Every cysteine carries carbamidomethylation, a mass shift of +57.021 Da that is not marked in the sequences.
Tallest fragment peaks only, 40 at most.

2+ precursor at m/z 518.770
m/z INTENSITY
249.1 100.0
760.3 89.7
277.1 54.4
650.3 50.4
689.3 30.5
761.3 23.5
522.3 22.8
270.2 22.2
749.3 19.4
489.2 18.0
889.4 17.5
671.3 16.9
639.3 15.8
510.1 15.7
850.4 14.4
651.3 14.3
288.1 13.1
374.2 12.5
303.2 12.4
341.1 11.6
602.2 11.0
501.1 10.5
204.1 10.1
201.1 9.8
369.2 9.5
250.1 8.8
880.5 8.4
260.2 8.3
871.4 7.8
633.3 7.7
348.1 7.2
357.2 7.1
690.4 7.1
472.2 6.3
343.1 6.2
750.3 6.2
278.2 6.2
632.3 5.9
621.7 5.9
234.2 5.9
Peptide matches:
  FEASIDNLK	0.99
Elemental formula: C46H73N11O16; Explained intensity: 60%; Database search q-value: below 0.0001; From protein: Uncharacterized protein YslB (yslB, P42955); Species: Bacillus subtilis; Stretches of unproven order: L8-K9
Explained peaks:
249.1: a2
260.2: y2
277.1: b2
348.1: b3
357.2: y3-NH3
374.2: y3
472.2: y4-NH3
489.2: y4
602.2: y5
671.3: y6-H2O
689.3: y6
690.4: y6 isotope
749.3: a7
760.3: y7
761.3: y7 isotope
871.4: y8-H2O
889.4: y8

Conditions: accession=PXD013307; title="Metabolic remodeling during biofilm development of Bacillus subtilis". The analysed material came from Bacillus subtilis subsp. subtilis NCIB 3610 = ATCC 6051 = DSM 10. Conditions of this sample: strain: NCIB 3610; material: pellicle biofilm cells; time: 32 h. For digestion, trypsin was used. Method used for fragmentation: HCD. MS2 resolution: low (0.5 m/z tolerance).